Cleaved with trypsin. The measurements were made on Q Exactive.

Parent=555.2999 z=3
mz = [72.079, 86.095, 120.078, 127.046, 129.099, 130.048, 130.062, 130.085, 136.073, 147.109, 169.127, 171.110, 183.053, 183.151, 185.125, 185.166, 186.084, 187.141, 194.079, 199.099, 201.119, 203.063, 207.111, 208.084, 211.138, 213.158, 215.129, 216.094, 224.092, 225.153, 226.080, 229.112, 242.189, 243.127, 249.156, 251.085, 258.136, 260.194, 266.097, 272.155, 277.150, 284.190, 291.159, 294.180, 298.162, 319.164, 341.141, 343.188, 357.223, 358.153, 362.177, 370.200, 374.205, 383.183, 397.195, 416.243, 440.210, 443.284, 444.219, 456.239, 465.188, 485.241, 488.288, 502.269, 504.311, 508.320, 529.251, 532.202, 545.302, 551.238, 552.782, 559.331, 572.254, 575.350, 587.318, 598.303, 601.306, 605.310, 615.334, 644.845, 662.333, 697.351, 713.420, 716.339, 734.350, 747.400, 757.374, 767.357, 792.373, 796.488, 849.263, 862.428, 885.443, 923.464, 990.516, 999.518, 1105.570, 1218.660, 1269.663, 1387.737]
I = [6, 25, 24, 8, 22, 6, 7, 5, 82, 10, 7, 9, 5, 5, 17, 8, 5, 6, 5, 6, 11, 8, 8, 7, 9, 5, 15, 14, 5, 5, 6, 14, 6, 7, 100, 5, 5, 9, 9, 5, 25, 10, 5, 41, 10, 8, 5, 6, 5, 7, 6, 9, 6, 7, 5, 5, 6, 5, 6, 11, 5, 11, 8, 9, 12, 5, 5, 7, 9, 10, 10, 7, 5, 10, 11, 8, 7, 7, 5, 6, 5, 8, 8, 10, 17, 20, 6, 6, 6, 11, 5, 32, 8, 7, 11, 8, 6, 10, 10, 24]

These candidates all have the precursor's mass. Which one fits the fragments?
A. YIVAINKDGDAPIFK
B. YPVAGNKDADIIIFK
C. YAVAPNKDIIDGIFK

Option A. Matched ions (b and y): 11 for A, 1 for B and 2 for C.

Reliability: very high, 99%
Peak assignments: 72.079 (imm V), 86.095 (imm L/I), 120.078 (imm F), 130.085 (y1-NH3), 136.073 (imm Y), 147.109 (y1), 249.156 (a2), 277.150 (b2), 294.180 (y2), 341.141 (internal GDAP), 374.205 (y7^2+), 504.311 (y4), 552.782 (y10^2+), 575.350 (y5), 644.845 (y12^2+), 747.400 (y7), 862.428 (y8), 990.516 (y9), 1387.737 (y13)